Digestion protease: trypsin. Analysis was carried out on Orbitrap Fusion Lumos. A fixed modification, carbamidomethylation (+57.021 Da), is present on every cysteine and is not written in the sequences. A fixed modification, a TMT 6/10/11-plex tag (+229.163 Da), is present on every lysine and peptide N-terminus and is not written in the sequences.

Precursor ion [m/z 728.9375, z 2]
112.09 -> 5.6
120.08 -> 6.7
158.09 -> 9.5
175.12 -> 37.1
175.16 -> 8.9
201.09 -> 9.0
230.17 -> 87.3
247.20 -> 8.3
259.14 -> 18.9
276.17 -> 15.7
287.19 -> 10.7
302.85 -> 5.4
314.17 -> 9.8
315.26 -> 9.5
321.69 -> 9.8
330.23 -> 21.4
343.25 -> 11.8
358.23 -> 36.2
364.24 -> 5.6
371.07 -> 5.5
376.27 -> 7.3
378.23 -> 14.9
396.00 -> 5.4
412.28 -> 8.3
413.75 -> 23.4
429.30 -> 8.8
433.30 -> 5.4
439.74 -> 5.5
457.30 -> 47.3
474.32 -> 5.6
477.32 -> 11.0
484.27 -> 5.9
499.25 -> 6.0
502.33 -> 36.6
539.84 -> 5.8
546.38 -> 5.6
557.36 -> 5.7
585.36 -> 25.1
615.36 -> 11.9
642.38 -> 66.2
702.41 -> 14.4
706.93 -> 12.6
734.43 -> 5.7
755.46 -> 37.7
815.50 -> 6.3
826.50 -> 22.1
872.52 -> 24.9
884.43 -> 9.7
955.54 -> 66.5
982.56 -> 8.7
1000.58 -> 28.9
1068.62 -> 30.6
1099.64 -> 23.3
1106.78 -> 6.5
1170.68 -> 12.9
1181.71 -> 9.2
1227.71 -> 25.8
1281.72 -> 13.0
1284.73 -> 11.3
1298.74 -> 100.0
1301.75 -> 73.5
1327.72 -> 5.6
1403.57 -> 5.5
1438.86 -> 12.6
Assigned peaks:
112.09,Imm-R-NH3
158.09,y1-NH3
175.12,y1
201.09,internal-AE
230.17,cleaved tag
259.14,y2-NH3
276.17,y2
287.19,b1
314.17,internal-IAE
330.23,a2
358.23,b2
429.30,a3
457.30,b3
502.33,y4
557.36,a4
585.36,b4
642.38,b5
702.41,y6
755.46,b6
815.50,y7
826.50,b7
872.52,y8
955.54,b8
982.56,y9-H2O
1000.58,y9
1068.62,b9
1099.64,y10
1170.68,y11
1181.71,b10
Peptide: GAVQGIAELITR [0.99]
Modified residues: only the fixed ones; Chemical formula: C61[13C]4H114N17[15N]O19; Calculated mass: 1455.8612 Da; Explained intensity: 61%; Backbone bonds with an ion: 11 of 11; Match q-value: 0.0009; Observed mass: 1455.860 Da; Order not fixed by the main ion series: none